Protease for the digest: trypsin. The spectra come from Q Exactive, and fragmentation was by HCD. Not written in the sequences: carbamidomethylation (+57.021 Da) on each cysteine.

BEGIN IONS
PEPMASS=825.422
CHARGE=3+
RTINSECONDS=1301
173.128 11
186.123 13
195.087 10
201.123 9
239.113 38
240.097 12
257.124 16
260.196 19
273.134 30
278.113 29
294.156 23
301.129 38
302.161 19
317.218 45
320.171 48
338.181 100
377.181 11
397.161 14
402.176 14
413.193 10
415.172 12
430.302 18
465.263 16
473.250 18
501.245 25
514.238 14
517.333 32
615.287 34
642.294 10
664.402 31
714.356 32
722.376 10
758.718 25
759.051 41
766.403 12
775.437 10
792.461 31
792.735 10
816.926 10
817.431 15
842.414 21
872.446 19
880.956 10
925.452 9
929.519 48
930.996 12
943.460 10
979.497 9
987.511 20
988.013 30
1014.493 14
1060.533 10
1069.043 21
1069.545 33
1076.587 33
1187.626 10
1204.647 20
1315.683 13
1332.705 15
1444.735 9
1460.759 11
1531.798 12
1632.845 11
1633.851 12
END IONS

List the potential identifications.
* VTHYNVQTAQQQFHQFSLGLK (0.99)

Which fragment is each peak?
260.196  y2
317.218  y3
430.302  y4
517.333  y5
664.402  y6
792.461  y7
929.519  y8
465.263  y8^2+
1076.587  y9
1204.647  y10
1332.705  y11
1460.759  y12
1531.798  y13
766.403  y13^2+
1632.845  y14
816.926  y14^2+
880.956  y15^2+
987.511  y17^2+
1069.043  y18^2+
758.718  y19^3+
201.123  b2
338.181  b3
501.245  b4
615.287  b5
714.356  b6
842.414  b7
943.460  b8
1014.493  b9
775.437  y7-NH3
1187.626  y10-NH3
1315.683  y11-NH3
722.376  y12-NH3^2+
872.446  y15-NH3^2+
1060.533  y18-NH3^2+
320.171  b3-H2O
413.193  b7-NH3^2+
925.452  b8-H2O
173.128  a2
473.250  a4
239.113  internal TH
257.124  internal QQ
273.134  internal HY-CO
278.113  internal YN
301.129  internal HY
377.181  internal YNV
402.176  internal THY
415.172  internal HYN
514.238  internal HYNV
759.051  y19^3+ isotope
817.431  y14^2+ isotope
988.013  y17^2+ isotope
1069.545  y18^2+ isotope
1633.851  y14 isotope